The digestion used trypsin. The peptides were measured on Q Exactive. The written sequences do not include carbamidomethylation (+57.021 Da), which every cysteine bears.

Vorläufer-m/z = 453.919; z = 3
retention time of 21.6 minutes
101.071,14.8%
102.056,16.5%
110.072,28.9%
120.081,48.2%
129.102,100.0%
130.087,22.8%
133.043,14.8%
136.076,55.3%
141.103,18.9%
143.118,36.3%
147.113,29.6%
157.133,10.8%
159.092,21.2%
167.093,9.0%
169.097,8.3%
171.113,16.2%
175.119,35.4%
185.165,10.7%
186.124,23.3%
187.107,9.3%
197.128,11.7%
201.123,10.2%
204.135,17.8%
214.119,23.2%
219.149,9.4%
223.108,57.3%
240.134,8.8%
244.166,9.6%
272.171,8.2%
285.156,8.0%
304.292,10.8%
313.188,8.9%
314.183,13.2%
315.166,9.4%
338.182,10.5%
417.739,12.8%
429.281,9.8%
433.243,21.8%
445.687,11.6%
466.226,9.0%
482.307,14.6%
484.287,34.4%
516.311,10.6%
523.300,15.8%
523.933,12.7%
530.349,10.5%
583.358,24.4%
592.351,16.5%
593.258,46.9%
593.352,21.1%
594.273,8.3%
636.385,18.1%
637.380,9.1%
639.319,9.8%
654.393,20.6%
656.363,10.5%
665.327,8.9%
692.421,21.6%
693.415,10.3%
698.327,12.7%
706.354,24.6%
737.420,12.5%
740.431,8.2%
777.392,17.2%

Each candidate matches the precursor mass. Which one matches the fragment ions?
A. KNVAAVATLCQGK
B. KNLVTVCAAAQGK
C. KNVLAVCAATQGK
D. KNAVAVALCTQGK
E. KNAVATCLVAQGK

Chosen: D (KNAVAVALCTQGK).

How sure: 99%
Matched peaks: 129.102 is y1-H2O, 484.287 is b5, 147.113 is y1, 706.354 is y6, 583.358 is b6, 186.124 is y2-H2O, 130.087 is y1-NH3, 433.243 is y4, 654.393 is b7, 636.385 is b7-H2O, 204.135 is y2, 777.392 is y7, 133.043 is Imm-C(cam), 101.071 is Imm-Q, 314.183 is b3, 315.166 is y3-NH3, 187.107 is y2-NH3, 285.156 is internal NAV